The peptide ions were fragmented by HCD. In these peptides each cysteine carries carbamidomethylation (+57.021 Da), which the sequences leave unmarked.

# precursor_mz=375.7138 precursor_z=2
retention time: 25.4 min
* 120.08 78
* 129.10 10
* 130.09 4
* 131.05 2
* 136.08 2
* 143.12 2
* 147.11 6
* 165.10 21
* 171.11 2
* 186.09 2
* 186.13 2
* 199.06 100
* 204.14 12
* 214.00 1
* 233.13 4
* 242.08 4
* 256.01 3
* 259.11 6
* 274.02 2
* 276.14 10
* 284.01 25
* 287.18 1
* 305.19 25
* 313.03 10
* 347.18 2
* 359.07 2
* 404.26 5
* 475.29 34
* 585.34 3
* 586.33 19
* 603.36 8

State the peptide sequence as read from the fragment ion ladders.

Converting the precursor at m/z 375.7138 (2+) to neutral mass gives 749.413 Da.

Stepping through the y ions from the C-terminus, beginning from water plus a proton (19.018):
y1 147.11: +128.09 = K
y2 204.14: +57.03 = G
y3 305.19: +101.05 = T
y4 404.26: +99.07 = V
y5 475.29: +71.03 = A
y6 603.36: +128.07 = Q
Delta (MH+ - last y): 147.06 = F

b-ion series, N-terminus onward, starting at 1.007 (a proton):
b2 276.14: +275.13 = a gap that may be F + Q, or K + M(+15.99) (this step gives no order)
b3 347.18: +71.04 = A

FQAVTGK is the matched peptide, and its calculated mass is 749.407 Da.

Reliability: 99%
Peak identities: 120.08 is imm F, 475.29 is y5, 305.19 is y3, 586.33 is y6-NH3, 204.14 is y2, 276.14 is b2, 129.10 is y1-H2O, 603.36 is y6, 259.11 is b2-NH3, 147.11 is y1, 404.26 is y4, 130.09 is y1-NH3, 585.34 is y6-H2O, 186.13 is y2-H2O, 171.11 is int. AV, 347.18 is b3, 143.12 is int. AV-CO, 287.18 is y3-H2O